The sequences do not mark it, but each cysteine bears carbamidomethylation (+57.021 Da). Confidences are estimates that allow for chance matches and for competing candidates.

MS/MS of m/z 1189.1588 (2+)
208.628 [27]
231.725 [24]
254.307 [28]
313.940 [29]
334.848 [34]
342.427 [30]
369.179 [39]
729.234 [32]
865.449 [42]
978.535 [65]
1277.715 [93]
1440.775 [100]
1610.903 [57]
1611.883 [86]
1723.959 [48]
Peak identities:
| m/z | ion |
|---|---|
| 865.449 | y(9) |
| 978.535 | y(10) |
| 1277.715 | y(13) |
| 1440.775 | y(14) |
| 1610.903 | y(16) |
| 1723.959 | y(17) |
Candidate peptides:
1. TALPAAELGLYSLVLSGALAYAGR, probability 0.90
PTMs: none; Formula: C109H177N27O32; Precursor mass error: -0.9 ppm; Backbone bonds with an ion: 6 of 23; Protein: Protein-cysteine N-palmitoyltransferase HHAT-like protein (HHATL, Q9HCP6); Residues: 5-28

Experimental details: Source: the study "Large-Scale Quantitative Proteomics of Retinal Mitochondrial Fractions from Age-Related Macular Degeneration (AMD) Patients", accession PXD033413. Sampled organism(s): Homo sapiens. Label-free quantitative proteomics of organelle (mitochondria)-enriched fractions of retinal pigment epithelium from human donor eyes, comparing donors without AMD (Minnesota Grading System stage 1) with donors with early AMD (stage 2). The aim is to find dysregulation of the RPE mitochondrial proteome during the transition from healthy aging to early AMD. The sample: material: retinal pigment epithelium, organelle-enriched fraction; clinical group: early AMD (Minnesota Grading System stage 2). Proteolysis was carried out with trypsin. MS instrument: Orbitrap Fusion Lumos.